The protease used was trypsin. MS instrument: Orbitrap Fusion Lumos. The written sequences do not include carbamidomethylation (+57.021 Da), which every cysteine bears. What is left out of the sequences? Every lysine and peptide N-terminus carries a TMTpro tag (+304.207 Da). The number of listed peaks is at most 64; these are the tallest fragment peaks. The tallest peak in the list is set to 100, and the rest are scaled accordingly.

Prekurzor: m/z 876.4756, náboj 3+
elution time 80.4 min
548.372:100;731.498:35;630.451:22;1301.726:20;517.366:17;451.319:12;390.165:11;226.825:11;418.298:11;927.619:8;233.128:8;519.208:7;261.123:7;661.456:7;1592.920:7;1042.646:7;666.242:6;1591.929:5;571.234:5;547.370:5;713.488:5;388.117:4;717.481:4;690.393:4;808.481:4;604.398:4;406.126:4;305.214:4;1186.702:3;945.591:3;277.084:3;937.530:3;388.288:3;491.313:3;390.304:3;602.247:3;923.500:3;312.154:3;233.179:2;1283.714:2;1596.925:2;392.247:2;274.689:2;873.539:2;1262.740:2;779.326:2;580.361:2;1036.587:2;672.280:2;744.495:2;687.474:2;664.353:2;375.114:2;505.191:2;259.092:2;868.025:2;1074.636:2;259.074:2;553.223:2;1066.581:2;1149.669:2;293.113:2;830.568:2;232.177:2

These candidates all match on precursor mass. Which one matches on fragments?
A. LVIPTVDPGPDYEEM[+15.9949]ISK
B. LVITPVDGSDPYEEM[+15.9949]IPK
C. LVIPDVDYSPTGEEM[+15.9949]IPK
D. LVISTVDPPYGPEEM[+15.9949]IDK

B (LVITPVDGSDPYEEM[+15.9949]IPK). Totals of matched b and y ions: 6 for A, 14 for B, 10 for C and 5 for D.

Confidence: 99%
Marked peaks: [(233.128, "int. PY-CO"), (259.074, "int. EM[+15.9949]-H2O"), (259.092, "int. EE"), (261.123, "int. PY"), (274.689, "y2(2+)"), (277.084, "int. EM[+15.9949]"), (293.113, "int. YE"), (305.214, "intact tag"), (312.154, "int. PVD"), (375.114, "int. DGSD"), (388.117, "int. EEM[+15.9949]-H2O"), (390.165, "int. PYE"), (390.304, "a1"), (406.126, "int. EEM[+15.9949]"), (418.298, "b1"), (451.319, "y1"), (505.191, "int. DPYE"), (517.366, "b2"), (519.208, "int. PYEE"), (548.372, "y2"), (571.234, "int. PVDGSD"), (630.451, "b3"), (661.456, "y3"), (666.242, "int. PYEEM[+15.9949]"), (713.488, "b4-H2O"), (731.498, "b4"), (744.495, "y4-CH4SO"), (779.326, "int. PYEEM[+15.9949]I"), (873.539, "y5-CH4SO"), (927.619, "b6"), (937.530, "y5"), (1042.646, "b7"), (1066.581, "y6"), (1186.702, "b9"), (1283.714, "b10-H2O"), (1301.726, "b10")]